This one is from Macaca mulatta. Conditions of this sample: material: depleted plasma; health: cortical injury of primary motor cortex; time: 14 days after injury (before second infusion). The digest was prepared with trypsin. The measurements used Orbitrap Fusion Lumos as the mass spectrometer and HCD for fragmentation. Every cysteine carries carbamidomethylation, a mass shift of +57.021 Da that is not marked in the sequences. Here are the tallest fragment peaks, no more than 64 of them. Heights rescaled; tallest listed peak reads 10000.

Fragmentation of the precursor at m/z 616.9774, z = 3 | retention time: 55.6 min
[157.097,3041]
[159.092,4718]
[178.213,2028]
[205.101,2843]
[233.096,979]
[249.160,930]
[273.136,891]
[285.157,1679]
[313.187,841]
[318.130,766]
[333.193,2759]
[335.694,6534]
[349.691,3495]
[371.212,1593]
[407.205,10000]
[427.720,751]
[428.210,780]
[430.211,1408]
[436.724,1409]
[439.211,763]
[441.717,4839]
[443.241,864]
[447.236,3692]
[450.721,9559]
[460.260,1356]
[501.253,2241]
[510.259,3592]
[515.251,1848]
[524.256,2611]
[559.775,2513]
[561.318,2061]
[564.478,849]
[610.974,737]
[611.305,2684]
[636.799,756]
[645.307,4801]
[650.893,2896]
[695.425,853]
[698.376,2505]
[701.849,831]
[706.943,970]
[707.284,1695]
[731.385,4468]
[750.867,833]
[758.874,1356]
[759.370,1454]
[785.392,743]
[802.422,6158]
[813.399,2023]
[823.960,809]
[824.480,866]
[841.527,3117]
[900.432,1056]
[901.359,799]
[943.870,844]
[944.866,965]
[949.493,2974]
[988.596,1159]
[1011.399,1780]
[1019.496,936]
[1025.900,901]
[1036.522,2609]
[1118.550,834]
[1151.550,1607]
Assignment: YLRGAHDSFANGINWK
P(correct): 0.99
Next best: none in contention
Modifications: none
Precursor error: +2.0 ppm
Explained intensity: 64%
Cleavages seen: 9 of 15
Organism: Macaca mulatta
What each peak is: 159.092 imm W, 249.160 a2+, 285.157 internal-NGI, 333.193 y2+, 349.691 b6++, 407.205 b7++, 430.211 y3-NH3+, 441.717 b8-H2O++, 447.236 y3+, 450.721 b8++, 515.251 b9-H2O++, 524.256 b9++, 559.775 b10++, 561.318 b5+, 610.974 precursor-H2O+++, 611.305 precursor-NH3+++, 636.799 b12-NH3++, 645.307 b12++, 698.376 b6+, 701.849 b13++, 731.385 y6+, 758.874 b14++, 759.370 b14++ 13C, 785.392 y7-NH3+, 802.422 y7+, 813.399 b7+, 900.432 b8+, 949.493 y8+, 1019.496 y9-NH3+, 1036.522 y9+, 1118.550 b10+, 1151.550 y10+